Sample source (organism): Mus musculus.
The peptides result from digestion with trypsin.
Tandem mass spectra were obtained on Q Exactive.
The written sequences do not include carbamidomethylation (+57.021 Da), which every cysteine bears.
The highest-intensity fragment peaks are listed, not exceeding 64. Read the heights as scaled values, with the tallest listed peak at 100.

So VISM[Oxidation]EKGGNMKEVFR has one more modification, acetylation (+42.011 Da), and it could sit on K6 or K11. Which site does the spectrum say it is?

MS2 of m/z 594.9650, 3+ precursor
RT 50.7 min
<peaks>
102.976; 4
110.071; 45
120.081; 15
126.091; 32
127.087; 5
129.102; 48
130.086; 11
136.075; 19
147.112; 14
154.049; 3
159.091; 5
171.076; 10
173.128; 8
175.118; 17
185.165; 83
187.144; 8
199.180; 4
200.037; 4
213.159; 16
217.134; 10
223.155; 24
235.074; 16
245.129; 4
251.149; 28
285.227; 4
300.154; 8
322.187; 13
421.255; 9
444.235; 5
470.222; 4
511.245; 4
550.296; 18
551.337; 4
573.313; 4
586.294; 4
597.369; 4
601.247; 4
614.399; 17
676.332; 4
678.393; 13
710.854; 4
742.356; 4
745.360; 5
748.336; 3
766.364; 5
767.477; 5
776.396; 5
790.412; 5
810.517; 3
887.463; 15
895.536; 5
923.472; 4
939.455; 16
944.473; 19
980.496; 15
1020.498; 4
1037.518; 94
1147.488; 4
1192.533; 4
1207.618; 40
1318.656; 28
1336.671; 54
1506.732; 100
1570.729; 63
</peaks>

The site of modification is K6; the peptide is VISM[Oxidation]EK[Acetyl]GGNMKEVFR. With the modification on K6 there is a fit to y5 at 678.393, y8 at 980.496 and y9 at 1037.518; with it on K11 there is not.

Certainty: 0.99
Annotation: 120.081: imm(F), 126.091: imm(K(ac)-17), 175.118: y1, 185.165: a2, 213.159: b2, 235.074: int SM[Oxidation], 300.154: int EK[Acetyl], 322.187: y2, 421.255: y3, 550.296: y4, 678.393: y5, 742.356: y12^2+, 923.472: y7, 980.496: y8, 1020.498: y9-17, 1037.518: y9, 1207.618: y10, 1318.656: y11-18, 1336.671: y11, 1506.732: y13-64, 1570.729: y13